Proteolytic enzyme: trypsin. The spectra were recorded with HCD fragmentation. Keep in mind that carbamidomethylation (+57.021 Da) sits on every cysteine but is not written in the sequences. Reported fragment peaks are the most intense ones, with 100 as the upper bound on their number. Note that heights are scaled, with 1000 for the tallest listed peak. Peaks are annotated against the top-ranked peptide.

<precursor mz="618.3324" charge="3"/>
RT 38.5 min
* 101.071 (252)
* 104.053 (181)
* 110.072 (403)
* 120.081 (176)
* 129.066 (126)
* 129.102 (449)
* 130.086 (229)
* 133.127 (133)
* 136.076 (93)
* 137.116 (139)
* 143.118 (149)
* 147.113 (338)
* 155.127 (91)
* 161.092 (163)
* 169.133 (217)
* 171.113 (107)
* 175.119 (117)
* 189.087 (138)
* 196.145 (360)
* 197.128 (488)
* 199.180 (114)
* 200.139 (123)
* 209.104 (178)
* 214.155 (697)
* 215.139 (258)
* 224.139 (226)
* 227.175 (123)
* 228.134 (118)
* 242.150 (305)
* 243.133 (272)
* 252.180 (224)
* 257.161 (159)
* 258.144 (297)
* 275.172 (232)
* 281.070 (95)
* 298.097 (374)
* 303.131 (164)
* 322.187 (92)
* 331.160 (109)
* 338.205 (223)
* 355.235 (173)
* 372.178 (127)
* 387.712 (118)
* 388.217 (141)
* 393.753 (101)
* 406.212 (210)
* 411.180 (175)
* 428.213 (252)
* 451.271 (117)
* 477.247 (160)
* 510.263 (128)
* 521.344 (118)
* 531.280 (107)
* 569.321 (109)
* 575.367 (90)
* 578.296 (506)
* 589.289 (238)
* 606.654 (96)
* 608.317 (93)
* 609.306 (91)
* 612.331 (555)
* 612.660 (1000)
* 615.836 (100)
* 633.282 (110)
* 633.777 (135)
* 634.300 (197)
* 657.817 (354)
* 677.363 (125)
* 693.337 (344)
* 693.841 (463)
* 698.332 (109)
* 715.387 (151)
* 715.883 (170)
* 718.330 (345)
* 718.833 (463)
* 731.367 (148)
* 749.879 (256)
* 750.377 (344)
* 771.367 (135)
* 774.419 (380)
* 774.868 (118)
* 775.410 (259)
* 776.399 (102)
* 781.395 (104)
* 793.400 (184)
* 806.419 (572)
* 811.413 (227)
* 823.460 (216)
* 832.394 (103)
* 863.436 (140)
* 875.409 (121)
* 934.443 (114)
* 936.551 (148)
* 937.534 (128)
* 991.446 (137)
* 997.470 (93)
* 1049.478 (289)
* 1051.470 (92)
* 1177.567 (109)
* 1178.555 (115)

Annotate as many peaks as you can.
147.113,y1
275.172,y2
406.212,y3
477.247,y4
578.296,y5
677.363,y6
774.419,y7
387.712,y7(2+)
934.443,y8
1049.478,y9
1177.567,y10
589.289,y10(2+)
657.817,y11(2+)
693.337,y12(2+)
749.879,y13(2+)
806.419,y14(2+)
242.150,b2
355.235,b3
129.102,y1-H2O
130.086,y1-NH3
257.161,y2-H2O
258.144,y2-NH3
224.139,b2-H2O
338.205,b3-NH3
521.344,b5-H2O
393.753,b7-H2O(2+)
451.271,b8-H2O(2+)
531.280,b9-H2O(2+)
715.387,b13-H2O(2+)
715.883,b13-NH3(2+)
781.395,b14-NH3(2+)
101.071,a1
214.155,a2
612.331,parent-H2O(3+)
612.660,parent-NH3(3+)
169.133,int PV-CO
197.128,int PV
199.180,int LL-CO
209.104,int AH
227.175,int LL
322.187,int LAH
104.053,immonium M
110.072,immonium H
693.841,y12(2+) M+1
750.377,y13(2+) M+1

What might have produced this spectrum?
QLLLAHKDCPVTAMQK (confidence 99%)

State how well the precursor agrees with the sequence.
Error in ppm: +2.9 (calculated m/z 618.3306).